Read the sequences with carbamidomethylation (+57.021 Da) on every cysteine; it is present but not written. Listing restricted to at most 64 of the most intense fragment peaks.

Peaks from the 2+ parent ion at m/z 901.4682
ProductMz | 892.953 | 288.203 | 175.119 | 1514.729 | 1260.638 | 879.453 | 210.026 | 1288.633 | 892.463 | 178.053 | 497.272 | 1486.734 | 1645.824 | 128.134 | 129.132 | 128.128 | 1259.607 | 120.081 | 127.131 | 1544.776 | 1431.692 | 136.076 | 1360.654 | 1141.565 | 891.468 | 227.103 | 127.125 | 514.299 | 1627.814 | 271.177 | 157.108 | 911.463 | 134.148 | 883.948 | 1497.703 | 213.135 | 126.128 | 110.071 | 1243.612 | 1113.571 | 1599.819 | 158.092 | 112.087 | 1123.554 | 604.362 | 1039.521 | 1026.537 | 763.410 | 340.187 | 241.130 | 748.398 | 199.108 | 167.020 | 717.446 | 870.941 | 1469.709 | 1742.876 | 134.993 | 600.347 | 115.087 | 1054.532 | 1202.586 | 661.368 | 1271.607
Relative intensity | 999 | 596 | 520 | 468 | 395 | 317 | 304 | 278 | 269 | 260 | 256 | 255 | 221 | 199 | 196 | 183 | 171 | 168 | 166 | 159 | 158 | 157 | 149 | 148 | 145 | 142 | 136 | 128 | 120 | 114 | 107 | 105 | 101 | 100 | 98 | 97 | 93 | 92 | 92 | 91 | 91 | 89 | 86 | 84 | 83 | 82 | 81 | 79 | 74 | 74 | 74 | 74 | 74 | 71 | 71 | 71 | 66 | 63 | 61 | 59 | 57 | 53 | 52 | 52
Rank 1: RTLATGYQYSFPELR
Chance of being right: 0.99
Modifications: none | Formula: C82H124N22O24 | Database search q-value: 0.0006 | Protein: Epimerase family protein SDR39U1 (Sdr39u1, Q5M8N4) | Species: Mus musculus | Order not fixed by the main ion series: P12-E13
Explained peaks: 112.087 = imm(R-NH3), 120.081 = imm(F), 136.076 = imm(Y), 157.108 = y1-H2O, 158.092 = y1-NH3, 175.119 = y1, 199.108 = int(PE-CO), 227.103 = int(PE), 241.130 = b2-NH3, 271.177 = y2-NH3, 288.203 = y2, 340.187 = int(PEL), 497.272 = y4-NH3, 514.299 = y4, 600.347 = b6, 661.368 = y5, 748.398 = y6, 763.410 = b7, 891.468 = b8, 892.463 = precursor-H2O++, 892.953 = precursor-NH3++, 911.463 = y7, 1026.537 = a9, 1039.521 = y8, 1054.532 = b9, 1113.571 = a10, 1123.554 = b10-H2O, 1141.565 = b10, 1202.586 = y9, 1259.607 = y10, 1260.638 = a11, 1271.607 = b11-NH3, 1288.633 = b11, 1360.654 = y11, 1431.692 = y12, 1486.734 = a13, 1497.703 = b13-NH3, 1514.729 = b13, 1544.776 = y13, 1599.819 = a14, 1627.814 = b14, 1645.824 = y14

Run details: Organisms in this study: Acyrthosiphon pisum and Mus musculus. The sample: material: tissue membrane protein fraction (pooled TMT mix of six tissues); tmt channels: kidney, heart, brain, liver, brown adipose tissue, white adipose tissue (2 replicates each), tissue mixture; extract: SDC-ACE enriched de-palmitoylated peptides; method: TMTpro labelling, high pH RP fractionation, Orbitrap Exploris 480, HCD; fraction: high pH fraction 01. The digestion used trypsin. The technique used to fragment the peptides was HCD.